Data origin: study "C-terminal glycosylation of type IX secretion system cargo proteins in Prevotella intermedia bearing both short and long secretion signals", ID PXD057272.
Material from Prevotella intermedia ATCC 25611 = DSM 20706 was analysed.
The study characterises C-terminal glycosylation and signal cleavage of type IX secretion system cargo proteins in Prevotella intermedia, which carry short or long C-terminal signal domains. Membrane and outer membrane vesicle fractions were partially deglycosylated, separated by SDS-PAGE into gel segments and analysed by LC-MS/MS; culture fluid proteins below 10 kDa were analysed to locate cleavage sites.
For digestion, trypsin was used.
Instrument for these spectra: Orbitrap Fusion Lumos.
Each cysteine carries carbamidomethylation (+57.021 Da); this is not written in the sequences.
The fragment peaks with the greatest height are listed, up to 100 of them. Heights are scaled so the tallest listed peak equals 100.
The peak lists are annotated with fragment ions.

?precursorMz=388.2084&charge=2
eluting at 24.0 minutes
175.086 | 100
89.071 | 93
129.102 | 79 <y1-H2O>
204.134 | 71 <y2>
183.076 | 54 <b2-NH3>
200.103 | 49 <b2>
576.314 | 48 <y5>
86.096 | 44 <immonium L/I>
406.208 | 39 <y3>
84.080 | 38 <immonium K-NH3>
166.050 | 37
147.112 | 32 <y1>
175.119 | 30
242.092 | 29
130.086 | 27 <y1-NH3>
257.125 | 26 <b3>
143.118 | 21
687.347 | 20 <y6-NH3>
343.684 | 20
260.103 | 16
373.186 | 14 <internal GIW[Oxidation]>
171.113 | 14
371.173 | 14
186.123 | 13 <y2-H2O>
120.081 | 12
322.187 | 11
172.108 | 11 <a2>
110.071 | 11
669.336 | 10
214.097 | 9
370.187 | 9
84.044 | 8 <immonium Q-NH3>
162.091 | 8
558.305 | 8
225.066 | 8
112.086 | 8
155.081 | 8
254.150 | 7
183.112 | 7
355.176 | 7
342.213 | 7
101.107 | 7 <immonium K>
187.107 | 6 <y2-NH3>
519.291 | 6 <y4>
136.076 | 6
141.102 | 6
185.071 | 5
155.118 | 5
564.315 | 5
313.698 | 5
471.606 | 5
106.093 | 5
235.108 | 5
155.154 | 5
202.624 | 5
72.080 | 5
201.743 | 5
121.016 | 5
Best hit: AQGIW[Oxidation]GK
Confidence: 0.90
Modifications: oxidation on W5 | Calculated mass: 774.4024 Da | Error: -0.2 ppm | Matched intensity: 51% | Observed mass: 774.402 Da